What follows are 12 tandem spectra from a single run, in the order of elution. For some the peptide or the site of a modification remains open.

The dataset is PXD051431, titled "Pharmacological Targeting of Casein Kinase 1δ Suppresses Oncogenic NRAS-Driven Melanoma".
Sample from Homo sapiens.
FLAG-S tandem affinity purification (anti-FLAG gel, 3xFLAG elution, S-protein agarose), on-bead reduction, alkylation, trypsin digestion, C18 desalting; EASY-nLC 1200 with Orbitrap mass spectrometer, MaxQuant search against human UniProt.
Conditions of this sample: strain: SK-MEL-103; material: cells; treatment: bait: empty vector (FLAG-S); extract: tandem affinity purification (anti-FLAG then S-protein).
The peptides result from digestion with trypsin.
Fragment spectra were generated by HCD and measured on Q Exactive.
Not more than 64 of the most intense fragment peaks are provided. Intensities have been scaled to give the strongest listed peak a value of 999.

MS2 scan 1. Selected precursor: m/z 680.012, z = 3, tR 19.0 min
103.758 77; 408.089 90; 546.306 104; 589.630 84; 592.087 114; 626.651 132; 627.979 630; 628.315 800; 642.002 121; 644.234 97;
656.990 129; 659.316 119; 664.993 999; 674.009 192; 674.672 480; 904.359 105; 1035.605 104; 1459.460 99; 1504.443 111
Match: no reliable match

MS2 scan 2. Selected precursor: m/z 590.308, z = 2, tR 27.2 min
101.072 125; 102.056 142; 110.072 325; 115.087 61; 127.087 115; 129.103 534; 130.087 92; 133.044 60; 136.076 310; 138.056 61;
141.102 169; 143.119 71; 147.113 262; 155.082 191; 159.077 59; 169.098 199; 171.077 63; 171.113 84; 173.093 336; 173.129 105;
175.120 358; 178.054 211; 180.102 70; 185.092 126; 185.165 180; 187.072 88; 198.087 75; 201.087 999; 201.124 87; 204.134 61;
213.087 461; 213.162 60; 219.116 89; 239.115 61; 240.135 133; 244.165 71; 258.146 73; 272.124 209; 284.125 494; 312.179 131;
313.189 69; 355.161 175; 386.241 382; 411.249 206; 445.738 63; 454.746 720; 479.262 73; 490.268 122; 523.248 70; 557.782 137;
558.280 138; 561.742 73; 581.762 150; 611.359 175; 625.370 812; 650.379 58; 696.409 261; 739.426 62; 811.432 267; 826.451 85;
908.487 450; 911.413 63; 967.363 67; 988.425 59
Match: unidentified

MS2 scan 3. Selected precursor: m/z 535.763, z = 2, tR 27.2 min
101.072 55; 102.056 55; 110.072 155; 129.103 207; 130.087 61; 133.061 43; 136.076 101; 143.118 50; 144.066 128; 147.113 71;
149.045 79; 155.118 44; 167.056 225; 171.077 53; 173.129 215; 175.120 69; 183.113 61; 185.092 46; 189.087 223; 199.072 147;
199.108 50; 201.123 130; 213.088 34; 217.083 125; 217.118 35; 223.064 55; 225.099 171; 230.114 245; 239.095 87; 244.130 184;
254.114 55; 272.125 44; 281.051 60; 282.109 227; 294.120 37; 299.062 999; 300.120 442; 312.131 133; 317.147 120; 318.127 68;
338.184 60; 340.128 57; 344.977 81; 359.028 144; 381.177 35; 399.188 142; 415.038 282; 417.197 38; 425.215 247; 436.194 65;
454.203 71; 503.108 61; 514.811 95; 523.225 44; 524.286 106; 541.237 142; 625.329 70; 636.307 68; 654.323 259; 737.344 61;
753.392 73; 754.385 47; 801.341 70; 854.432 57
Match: unidentified

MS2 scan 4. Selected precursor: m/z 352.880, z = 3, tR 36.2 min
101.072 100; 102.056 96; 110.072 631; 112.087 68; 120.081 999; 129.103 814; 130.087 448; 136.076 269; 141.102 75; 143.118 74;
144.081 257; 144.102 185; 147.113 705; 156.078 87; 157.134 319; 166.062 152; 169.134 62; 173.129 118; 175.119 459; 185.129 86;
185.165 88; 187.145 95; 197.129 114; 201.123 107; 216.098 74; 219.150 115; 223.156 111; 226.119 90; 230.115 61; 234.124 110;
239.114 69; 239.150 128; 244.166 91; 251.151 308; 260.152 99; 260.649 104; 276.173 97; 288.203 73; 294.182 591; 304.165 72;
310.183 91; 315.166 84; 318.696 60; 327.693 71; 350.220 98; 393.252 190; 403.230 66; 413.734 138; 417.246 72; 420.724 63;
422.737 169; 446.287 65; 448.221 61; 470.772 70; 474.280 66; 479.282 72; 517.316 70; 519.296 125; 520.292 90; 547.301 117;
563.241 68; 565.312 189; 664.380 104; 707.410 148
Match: VLHTNVVFK
Conf.: very high
Bonds covered: 7 of 8
Protein match: Neurogenic locus notch homolog protein 1 (NOTCH1, P46531)
Assigned peaks: immonium H (110.072), immonium F (120.081), y1-H2O+ (129.103), y1-NH3+ (130.087), y1+ (147.113), a2+ (185.165), y3++ (197.129), internal TN (216.098), internal LH-CO (223.156), internal HT (239.114), internal LH (251.151), y2-H2O+ (276.173), y2+ (294.182), internal TNV (315.166), b3+ (350.220), y3+ (393.252), y7-H2O++ (413.734), y7++ (422.737), y8-NH3++ (470.772), y8++ (479.282), b5-H2O+ (547.301), b5+ (565.312), b6+ (664.380), y6+ (707.410)

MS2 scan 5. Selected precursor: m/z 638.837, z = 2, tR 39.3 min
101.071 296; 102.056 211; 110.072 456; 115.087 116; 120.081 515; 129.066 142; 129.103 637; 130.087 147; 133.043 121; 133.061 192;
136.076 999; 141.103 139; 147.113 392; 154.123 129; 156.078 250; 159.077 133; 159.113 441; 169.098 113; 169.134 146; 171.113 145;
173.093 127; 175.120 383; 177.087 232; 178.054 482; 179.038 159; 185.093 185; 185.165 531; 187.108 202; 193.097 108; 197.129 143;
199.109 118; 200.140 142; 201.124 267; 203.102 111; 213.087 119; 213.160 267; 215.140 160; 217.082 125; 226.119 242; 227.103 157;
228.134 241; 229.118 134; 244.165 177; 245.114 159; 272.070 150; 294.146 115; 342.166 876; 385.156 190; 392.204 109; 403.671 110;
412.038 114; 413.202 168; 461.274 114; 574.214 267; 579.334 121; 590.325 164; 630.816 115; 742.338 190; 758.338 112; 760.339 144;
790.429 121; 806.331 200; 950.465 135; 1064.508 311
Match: VLNC(+57.02)DTISQVK
Conf.: high
Bonds covered: 5 of 10
Protein match: Plexin-B2 (PLXNB2, O15031)
Assigned peaks: immonium Q (101.071), y1-H2O+ (129.103), y1-NH3+ (130.087), immonium C(cam) (133.043), y1+ (147.113), a2+ (185.165), b2+ (213.160), y4+ (461.274), y7+ (790.429), y8+ (950.465), y9+ (1064.508)

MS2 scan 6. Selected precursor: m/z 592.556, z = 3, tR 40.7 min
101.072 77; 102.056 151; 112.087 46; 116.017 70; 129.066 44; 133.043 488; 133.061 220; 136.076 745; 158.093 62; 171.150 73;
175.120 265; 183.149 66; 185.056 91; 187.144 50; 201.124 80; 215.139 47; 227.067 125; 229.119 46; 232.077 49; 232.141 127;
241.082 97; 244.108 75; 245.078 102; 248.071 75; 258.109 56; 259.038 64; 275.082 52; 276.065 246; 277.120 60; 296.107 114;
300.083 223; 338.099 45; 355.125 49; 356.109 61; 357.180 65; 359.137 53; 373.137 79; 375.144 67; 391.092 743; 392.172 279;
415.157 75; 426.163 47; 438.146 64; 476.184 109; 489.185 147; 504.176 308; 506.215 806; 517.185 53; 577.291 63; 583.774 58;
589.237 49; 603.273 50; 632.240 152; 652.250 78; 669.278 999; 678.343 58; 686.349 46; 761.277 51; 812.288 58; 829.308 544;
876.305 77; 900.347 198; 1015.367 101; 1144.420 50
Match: DC(+57.02)DLQEDAC(+57.02)YNC(+57.02)GR
Conf.: very high
Bonds covered: 12 of 13
Protein match: CCHC-type zinc finger nucleic acid binding protein (CNBP, P62633)
Assigned peaks: immonium Q (101.072), immonium E (102.056), immonium R-NH3 (112.087), immonium C(cam) (133.043), immonium Y (136.076), y1-NH3+ (158.093), y1+ (175.120), internal DL-CO (201.124), internal ED-H2O (227.067), internal DL (229.119), internal AC(+57.02) (232.077), y2+ (232.141), internal ED (245.078), a2+ (248.071), internal QE (258.109), internal NC(+57.02) (275.082), b2+ (276.065), internal QED-H2O (355.125), internal DLQ (357.180), internal QED (373.137), y3-NH3+ (375.144), b3+ (391.092), y3+ (392.172), y6++ (415.157), internal C(+57.02)YN (438.146), a4+ (476.184), y4-NH3+ (489.185), b4+ (504.176), y4+ (506.215), b5+ (632.240), y5-NH3+ (652.250), y5+ (669.278), b6+ (761.277), y6-NH3+ (812.288), y6+ (829.308), b7+ (876.305), y7+ (900.347), y8+ (1015.367), y9+ (1144.420)

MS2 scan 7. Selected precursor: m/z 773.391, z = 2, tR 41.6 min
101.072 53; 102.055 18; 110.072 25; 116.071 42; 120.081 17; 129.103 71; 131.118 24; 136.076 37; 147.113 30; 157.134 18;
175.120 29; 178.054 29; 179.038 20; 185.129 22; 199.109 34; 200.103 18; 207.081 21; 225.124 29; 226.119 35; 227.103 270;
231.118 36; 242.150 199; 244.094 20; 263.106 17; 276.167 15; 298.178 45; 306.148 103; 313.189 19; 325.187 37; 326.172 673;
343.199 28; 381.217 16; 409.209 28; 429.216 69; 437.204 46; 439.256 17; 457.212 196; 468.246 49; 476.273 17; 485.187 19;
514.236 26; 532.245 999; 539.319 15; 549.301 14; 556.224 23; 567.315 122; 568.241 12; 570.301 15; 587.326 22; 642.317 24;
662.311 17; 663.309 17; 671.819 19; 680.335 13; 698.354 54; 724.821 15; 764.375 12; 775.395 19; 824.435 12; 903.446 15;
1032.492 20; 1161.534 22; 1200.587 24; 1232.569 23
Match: not identified

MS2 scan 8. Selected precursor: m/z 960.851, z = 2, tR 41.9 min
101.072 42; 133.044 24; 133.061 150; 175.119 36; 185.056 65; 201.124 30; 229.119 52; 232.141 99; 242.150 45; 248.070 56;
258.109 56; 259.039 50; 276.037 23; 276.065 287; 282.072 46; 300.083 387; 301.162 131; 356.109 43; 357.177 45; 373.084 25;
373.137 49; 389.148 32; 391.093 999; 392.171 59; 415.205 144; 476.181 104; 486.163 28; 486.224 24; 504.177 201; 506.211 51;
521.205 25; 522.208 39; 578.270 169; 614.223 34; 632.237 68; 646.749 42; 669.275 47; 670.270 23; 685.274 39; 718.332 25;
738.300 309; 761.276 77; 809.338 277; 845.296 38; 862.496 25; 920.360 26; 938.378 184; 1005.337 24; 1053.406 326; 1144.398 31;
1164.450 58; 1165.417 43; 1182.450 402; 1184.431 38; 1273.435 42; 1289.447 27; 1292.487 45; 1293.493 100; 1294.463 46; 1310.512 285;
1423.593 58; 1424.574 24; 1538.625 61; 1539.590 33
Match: no confident match

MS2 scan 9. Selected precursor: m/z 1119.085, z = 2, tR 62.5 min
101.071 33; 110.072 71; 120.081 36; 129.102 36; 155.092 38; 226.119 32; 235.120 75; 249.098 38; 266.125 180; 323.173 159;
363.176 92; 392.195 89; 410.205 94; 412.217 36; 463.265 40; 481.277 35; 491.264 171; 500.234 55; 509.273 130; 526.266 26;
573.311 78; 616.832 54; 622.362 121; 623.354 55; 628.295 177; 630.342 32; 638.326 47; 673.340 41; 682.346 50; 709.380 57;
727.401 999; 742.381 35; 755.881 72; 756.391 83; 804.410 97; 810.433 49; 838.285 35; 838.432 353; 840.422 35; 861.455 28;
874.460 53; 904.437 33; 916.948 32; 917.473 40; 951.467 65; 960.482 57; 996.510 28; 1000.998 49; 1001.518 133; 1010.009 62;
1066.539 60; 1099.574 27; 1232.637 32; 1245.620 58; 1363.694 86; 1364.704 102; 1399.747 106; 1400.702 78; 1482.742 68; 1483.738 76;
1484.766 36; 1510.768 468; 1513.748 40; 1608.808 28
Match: unassigned

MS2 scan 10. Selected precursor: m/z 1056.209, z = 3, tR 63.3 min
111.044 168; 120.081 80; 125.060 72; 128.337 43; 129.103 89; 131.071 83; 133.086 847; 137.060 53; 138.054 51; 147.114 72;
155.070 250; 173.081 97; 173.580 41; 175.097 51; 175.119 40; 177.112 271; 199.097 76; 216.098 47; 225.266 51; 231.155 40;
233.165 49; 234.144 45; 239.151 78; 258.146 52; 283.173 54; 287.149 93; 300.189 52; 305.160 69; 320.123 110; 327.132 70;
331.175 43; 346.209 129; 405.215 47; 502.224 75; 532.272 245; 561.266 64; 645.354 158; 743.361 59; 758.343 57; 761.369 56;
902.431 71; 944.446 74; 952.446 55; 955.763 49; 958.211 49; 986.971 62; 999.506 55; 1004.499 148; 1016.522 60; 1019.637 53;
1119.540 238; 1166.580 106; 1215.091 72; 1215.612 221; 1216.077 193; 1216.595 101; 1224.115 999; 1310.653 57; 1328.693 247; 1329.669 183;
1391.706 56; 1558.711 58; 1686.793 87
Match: unidentified

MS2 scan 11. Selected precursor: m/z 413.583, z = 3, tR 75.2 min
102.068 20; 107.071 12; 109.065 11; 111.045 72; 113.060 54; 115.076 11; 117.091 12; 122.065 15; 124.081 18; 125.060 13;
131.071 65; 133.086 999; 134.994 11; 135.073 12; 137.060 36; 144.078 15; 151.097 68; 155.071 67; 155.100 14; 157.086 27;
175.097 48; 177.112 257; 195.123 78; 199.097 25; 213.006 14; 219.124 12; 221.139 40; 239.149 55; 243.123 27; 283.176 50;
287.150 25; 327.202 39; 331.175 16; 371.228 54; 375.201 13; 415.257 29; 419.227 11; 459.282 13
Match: unassigned

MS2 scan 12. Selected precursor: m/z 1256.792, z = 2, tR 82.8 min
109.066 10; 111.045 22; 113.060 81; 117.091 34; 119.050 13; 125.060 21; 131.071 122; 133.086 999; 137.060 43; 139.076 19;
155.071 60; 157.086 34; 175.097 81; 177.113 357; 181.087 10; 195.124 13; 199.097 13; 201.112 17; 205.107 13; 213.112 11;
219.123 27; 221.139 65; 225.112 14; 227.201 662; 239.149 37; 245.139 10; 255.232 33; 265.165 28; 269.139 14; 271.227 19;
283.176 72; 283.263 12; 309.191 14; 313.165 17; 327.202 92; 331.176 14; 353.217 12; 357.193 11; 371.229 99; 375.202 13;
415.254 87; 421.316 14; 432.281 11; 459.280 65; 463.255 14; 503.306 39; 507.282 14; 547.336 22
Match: no confident match